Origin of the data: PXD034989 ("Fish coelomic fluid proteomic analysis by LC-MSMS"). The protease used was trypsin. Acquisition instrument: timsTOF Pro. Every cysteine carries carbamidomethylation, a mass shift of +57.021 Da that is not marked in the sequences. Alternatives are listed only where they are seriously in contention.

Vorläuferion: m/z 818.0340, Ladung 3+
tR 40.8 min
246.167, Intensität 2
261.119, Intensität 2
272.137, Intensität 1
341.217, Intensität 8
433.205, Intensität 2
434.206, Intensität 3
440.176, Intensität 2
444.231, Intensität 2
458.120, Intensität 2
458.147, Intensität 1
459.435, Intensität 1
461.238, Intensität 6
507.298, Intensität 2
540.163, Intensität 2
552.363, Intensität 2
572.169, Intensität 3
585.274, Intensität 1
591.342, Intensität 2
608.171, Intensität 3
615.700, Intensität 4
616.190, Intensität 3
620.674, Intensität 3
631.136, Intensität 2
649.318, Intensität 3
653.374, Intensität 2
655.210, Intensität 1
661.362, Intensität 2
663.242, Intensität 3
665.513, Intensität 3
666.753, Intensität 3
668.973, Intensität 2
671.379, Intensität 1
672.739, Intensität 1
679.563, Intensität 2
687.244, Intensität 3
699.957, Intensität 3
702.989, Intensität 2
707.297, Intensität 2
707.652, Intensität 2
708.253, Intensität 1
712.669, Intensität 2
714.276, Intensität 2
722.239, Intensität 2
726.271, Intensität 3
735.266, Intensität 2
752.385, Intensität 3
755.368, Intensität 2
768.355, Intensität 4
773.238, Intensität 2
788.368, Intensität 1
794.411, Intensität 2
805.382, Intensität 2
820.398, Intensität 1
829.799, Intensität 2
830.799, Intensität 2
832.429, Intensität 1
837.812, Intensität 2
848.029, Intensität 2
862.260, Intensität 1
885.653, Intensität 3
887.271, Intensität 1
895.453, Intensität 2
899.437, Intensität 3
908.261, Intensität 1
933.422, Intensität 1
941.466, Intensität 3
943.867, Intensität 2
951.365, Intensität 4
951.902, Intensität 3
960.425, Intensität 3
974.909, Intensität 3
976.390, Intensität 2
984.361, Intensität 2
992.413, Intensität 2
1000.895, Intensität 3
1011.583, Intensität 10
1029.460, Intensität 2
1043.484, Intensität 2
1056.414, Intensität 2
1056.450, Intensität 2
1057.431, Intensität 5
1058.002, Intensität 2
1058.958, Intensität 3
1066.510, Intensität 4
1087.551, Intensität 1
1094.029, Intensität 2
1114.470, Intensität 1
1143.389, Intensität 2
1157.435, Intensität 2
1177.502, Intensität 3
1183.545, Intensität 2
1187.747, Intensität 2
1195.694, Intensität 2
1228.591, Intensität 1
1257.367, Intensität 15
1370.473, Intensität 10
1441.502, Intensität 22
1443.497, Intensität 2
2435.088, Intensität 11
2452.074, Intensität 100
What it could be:
#1 CCHNGCGHNCIAPYTVPIPPK [90%]
Modified residues: only the fixed ones; Elemental formula: C103H158N32O30S4; Calculated monoisotopic mass: 2451.0704 Da; Explained intensity: 52%; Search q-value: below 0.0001; Protein match: WAP domain-containing protein (A0A8C7M4D7)
Fragment matches:
y3 341.22
int APYT 433.21
b3 458.12
int PYTV 461.24
b9-18^2+ 540.16
b4 572.17
b10-17^2+ 620.67
y15^2+ 832.43
b16^2+ 951.37
y9 1011.58
b18^2+ 1056.45
y19-17^2+ 1058.00
y19^2+ 1066.51
y11 1195.69
b10 1257.37
b11 1370.47
b12 1441.50
prec 2452.07